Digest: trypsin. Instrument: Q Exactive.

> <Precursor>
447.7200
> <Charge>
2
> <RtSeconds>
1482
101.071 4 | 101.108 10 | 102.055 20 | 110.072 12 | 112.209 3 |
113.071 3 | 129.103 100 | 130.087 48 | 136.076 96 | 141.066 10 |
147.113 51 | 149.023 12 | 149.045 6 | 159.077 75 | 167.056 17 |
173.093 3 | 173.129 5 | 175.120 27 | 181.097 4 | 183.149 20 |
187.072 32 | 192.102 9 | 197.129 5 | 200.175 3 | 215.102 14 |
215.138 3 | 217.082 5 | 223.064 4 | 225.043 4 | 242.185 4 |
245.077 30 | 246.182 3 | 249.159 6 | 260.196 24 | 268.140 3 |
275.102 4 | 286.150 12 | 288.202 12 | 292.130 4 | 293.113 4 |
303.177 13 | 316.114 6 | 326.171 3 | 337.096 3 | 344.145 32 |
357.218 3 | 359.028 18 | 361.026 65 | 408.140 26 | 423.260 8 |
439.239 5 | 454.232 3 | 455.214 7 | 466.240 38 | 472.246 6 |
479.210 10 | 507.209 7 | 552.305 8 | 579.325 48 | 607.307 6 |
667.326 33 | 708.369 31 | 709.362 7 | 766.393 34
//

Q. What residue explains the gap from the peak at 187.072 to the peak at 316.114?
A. Subtraction gives 129.042, which matches the residue mass of glutamate (E) (129.043).

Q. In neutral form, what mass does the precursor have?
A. M = (m/z − 1.00728) × 2 = 893.425 Da.

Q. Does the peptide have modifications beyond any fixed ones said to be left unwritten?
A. Nope.

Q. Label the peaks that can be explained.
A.
* 175.120 = y1
* 303.177 = y2
* 466.240 = y3
* 579.325 = y4
* 708.369 = y5
* 187.072 = b2
* 316.114 = b3
* 286.150 = y2-17
* 159.077 = a2
* 101.071 = imm(Q)
* 102.055 = imm(E)
* 136.076 = imm(Y)

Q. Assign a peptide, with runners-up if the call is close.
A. DAELYQR
Match confidence: near certain

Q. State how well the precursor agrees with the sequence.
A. The error is +1.3 ppm relative to the theoretical m/z of 447.7194.

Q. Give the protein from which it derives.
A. Tryptophanase (tnaA, S5ZUW7, Treponema pedis), residues 277 to 283.